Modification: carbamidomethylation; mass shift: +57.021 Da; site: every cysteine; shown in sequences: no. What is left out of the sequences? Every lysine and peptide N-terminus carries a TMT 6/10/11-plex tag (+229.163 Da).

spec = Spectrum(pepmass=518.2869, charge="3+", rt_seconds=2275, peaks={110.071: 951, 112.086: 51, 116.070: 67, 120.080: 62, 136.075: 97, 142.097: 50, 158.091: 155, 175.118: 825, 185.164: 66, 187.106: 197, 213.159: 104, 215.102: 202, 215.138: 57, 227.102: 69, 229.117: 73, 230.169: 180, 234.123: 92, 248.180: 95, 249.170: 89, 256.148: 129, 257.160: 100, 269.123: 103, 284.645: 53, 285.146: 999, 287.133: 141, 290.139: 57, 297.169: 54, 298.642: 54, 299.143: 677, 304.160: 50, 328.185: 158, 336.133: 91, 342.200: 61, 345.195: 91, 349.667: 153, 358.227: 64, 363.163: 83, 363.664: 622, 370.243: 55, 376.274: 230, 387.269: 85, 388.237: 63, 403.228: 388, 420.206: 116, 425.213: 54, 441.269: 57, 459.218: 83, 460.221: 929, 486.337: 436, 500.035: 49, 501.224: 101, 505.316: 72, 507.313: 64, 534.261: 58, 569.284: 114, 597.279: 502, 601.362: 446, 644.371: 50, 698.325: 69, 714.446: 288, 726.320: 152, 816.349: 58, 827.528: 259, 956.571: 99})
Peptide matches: {"DDHELIDVLVR": "99%"}
Mods: only the fixed ones
Formula: C65[13C]4H114N17[15N]O22
Theoretical neutral mass: 1551.8460 Da
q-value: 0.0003
Order not shown by the fragments: L9-V10
Ion assignments: 110.071 immonium H, 112.086 immonium R-NH3, 158.091 y1-NH3, 175.118 y1, 185.164 internal VL-CO, 187.106 internal DV-CO, 213.159 internal VL, 215.102 internal DV, 229.117 internal ID, 230.169 cleaved tag, 257.160 y2-NH3, 290.139 b3-H2O++, 299.143 b3++, 328.185 internal IDV, 342.200 internal LID, 345.195 b1, 363.664 b4++, 370.243 y3-NH3, 387.269 y3, 420.206 b5++, 441.269 internal LIDV, 460.221 b2, 486.337 y4, 534.261 b7++, 569.284 a3, 597.279 b3, 601.362 y5, 698.325 a4, 714.446 y6, 726.320 b4, 827.528 y7, 956.571 y8

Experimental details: They suggest casein labelled with tandem mass tags (TMT) and measured in four runs, possibly as a method or standard test. Proteins were cut into peptides with trypsin. The experiment used HCD for fragmentation.